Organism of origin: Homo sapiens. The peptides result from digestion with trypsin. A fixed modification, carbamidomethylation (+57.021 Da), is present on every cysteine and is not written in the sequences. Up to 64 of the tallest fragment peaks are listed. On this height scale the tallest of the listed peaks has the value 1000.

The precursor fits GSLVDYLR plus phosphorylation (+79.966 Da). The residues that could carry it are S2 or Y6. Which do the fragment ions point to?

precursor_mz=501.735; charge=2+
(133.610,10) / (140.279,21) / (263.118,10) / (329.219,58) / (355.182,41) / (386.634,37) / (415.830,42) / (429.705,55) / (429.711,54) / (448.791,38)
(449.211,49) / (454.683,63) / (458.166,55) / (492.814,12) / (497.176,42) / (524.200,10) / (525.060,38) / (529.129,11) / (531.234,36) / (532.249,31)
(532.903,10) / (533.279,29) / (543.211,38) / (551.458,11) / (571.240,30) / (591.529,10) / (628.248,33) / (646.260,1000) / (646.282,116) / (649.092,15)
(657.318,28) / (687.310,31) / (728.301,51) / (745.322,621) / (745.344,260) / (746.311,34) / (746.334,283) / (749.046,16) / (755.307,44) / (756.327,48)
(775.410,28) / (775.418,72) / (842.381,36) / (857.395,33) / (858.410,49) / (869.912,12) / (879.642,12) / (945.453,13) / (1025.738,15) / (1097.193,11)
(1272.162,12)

Judged by y6^2+ at 429.711, y4 at 646.260 and y5 at 745.322, the fit is to Y6 and not to S2. Result: site Y6, GSLVDY[+79.9663]LR.

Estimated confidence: 99%
Fragment assignments: y6^2+ 429.71, y3 531.23, y4-H2O 628.25, y4 646.26, y5-NH3 728.30, y5 745.32, y6 858.41, y7 945.45